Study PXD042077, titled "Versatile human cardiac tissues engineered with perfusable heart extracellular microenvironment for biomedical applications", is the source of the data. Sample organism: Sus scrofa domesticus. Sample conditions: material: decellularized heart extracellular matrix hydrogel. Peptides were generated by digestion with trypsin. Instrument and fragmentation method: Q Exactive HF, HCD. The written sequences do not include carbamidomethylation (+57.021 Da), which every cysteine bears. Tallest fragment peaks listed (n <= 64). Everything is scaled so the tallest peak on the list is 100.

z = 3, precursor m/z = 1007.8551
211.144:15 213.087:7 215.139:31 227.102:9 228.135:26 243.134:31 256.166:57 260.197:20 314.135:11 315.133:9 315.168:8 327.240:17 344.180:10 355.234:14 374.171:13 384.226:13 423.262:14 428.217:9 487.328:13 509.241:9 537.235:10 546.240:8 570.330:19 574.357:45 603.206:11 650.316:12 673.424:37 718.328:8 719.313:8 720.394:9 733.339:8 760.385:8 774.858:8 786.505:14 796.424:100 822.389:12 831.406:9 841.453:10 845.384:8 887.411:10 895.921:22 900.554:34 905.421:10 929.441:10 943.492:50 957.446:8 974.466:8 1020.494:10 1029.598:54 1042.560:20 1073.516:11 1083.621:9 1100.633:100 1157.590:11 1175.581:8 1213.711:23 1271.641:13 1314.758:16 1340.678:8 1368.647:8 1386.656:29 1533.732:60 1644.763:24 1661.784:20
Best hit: LETSDTAGSLKADSTTETIAENIVSNILK (99%)
Modifications: none; Chemical formula: C127H217N33O51; Mass error: +1.1 ppm; Matched intensity: 41%; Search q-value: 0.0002; Precursor neutral mass: 3020.543 Da; Residues the ladder does not order: L1-E2, S4-D5, T6-A7, G8-E17, N26-I27, L28-K29
Peak labels:
| m/z | ion |
|---|---|
| 215.14 | a2 |
| 243.13 | b2 |
| 260.20 | y2 |
| 315.13 | internal AEN |
| 315.17 | internal KAD |
| 344.18 | b3 |
| 428.22 | internal IAEN |
| 487.33 | y4 |
| 546.24 | b5 |
| 574.36 | y5 |
| 673.42 | y6 |
| 718.33 | b7 |
| 786.51 | y7 |
| 845.38 | b17-H2O++ |
| 895.92 | b18-H2O++ |
| 900.55 | y8 |
| 957.45 | b10-H2O |
| 1029.60 | y9 |
| 1083.62 | y10-NH3 |
| 1100.63 | y10 |
| 1213.71 | y11 |
| 1314.76 | y12 |